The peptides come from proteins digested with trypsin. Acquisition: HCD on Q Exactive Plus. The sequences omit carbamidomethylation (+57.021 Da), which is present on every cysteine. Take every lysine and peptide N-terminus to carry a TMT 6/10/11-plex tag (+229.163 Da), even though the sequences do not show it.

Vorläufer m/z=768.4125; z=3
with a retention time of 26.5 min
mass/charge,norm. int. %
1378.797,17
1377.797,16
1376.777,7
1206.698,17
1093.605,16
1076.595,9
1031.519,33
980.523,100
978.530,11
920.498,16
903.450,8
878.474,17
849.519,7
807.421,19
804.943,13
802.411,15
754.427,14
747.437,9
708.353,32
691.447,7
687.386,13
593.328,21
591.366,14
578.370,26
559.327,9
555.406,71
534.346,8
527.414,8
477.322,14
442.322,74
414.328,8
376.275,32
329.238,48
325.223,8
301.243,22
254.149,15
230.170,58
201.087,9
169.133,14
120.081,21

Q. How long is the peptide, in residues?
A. 17 residues.

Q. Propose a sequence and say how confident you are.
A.
1. ESLQDTQPVGVLVDGCK (99%)

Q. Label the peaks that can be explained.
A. intact tag = 230.170; PVG internal = 254.149; y1 = 376.275; b3 = 559.327; y3 = 593.328; b4 = 687.386; y4 = 708.353; b5 = 802.411; y5 = 807.421; y6 = 920.498; b7 = 1031.519; y8 = 1076.595

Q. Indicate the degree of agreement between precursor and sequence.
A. Calculated m/z: 768.4154; error: -3.8 ppm.

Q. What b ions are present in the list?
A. b3, b4, b5 and b7.

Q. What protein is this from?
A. RNA cytidine acetyltransferase (NAT10, A0A8V1A820), residues 240 to 256.